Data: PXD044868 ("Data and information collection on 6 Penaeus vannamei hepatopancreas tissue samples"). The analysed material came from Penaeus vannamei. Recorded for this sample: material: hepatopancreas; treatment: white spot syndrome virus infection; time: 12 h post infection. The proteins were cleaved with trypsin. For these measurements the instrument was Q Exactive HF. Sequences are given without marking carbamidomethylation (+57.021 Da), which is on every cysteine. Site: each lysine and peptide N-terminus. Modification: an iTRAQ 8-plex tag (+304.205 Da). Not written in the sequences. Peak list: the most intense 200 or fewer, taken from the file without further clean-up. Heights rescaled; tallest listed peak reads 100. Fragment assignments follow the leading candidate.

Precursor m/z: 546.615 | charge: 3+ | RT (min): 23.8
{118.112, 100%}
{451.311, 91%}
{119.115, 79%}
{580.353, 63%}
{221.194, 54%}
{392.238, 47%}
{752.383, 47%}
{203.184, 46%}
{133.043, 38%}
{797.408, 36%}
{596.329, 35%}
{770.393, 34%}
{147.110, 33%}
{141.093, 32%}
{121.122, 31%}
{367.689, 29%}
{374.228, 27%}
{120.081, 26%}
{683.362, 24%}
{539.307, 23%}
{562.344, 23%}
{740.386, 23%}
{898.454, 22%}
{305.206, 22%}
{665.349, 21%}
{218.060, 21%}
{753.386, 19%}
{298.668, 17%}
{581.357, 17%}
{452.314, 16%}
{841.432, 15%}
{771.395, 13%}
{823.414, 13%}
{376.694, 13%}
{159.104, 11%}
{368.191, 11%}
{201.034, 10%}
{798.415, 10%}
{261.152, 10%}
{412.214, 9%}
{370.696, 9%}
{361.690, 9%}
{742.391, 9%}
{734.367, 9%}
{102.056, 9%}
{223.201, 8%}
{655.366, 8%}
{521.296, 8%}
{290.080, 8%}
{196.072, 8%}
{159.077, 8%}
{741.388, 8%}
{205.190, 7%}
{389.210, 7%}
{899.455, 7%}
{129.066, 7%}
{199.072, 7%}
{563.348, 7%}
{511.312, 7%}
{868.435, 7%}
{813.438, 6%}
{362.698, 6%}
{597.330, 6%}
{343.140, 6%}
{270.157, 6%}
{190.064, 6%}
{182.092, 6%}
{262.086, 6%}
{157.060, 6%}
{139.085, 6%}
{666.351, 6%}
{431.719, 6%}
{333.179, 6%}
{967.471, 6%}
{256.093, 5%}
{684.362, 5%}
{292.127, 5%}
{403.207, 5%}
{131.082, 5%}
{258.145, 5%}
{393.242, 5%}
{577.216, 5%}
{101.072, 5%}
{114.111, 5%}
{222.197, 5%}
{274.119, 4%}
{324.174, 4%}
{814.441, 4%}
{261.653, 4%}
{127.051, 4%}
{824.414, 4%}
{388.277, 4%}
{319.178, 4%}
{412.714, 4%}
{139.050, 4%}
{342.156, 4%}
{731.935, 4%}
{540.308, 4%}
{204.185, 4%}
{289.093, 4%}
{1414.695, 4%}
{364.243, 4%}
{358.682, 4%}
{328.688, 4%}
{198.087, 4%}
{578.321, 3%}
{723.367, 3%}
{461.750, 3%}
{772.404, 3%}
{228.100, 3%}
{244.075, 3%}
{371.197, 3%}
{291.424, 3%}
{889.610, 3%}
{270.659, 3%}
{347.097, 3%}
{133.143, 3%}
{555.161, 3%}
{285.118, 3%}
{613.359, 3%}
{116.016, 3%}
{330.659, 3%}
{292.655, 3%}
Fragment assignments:
451.31: y1
580.35: y2
740.39: y3
370.70: y3++
797.41: y4
868.44: y5
392.24: b1
539.31: b2
596.33: b3
683.36: b4
770.39: b5
841.43: b6
898.45: b7
562.34: y2-H2O
723.37: y3-NH3
361.69: y3-H2O++
521.30: b2-H2O
578.32: b3-H2O
665.35: b4-H2O
752.38: b5-H2O
823.41: b6-H2O
364.24: a1
511.31: a2
655.37: a4
813.44: a6
129.07: internal-AG
131.08: internal-SA-CO
159.08: internal-SA
262.09: internal-CE-CO
289.09: internal-AGC
290.08: internal-CE
292.13: internal-FGS
347.10: internal-GCE
102.06: immonium E
133.04: immonium C(cam)
114.11: tag reporter
118.11: tag reporter
119.12: tag reporter
121.12: tag reporter
371.20: y3++ isotope
393.24: b1 isotope
452.31: y1 isotope
540.31: b2 isotope
563.35: y2-H2O isotope
581.36: y2 isotope
597.33: b3 isotope
666.35: b4-H2O isotope
684.36: b4 isotope
741.39: y3 isotope
753.39: b5-H2O isotope
771.40: b5 isotope
772.40: b5 2nd isotope
798.42: y4 isotope
814.44: a6 isotope
824.41: b6-H2O isotope
899.46: b7 isotope
Sequence: SFGSSAGCEK (very strong, 99%)
Mods: only the fixed ones; Formula: C55[13C]14H112N18[15N]2O23S; Calculated monoisotopic mass: 1636.8340 Da; Matched intensity: 63%; Backbone bonds with an ion: 9 of 9; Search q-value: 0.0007; Precursor neutral mass: 1636.823 Da; Termini: one end was not made by the enzyme; Stretches of unproven order: none